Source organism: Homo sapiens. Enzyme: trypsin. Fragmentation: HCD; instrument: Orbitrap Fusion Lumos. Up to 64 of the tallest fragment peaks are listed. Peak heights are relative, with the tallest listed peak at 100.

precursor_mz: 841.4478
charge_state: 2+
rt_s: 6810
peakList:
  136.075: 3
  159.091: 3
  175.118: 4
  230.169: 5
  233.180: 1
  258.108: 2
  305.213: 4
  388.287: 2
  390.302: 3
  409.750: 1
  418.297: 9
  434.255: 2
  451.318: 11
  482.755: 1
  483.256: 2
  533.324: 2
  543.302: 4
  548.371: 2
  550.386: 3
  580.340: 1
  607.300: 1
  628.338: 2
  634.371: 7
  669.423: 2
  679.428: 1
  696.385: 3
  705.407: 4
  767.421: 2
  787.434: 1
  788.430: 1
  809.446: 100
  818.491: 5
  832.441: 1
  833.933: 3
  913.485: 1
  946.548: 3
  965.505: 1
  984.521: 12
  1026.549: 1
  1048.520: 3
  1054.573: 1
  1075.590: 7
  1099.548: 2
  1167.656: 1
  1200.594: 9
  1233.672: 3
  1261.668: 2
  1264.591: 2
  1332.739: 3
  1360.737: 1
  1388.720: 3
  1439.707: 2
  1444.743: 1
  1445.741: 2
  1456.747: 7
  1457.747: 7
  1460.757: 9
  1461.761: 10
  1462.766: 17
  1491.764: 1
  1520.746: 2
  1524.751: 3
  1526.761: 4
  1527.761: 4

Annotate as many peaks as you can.
809.446 p-CH4SO^2+; 984.521 y8-CH4SO; 1200.594 y10-CH4SO; 418.297 b1; 634.371 b3; 1075.590 b7; 818.491 b5; 705.407 b4; 305.213 cleaved tag; 175.118 y1; 543.302 y4-CH4SO; 946.548 b6; 390.302 a1; 1332.739 a9; 1233.672 a8; 1048.520 y8; 159.091 imm. W; 1261.668 b8; 1099.548 y9-CH4SO; 1264.591 y10; 1360.737 b9; 913.485 y7-CH4SO; 832.441 p-H2O^2+; 607.300 y4

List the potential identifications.
(tmtpro)-ITDAIQEWVM(ox)R 99%

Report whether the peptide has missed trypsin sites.
It has none.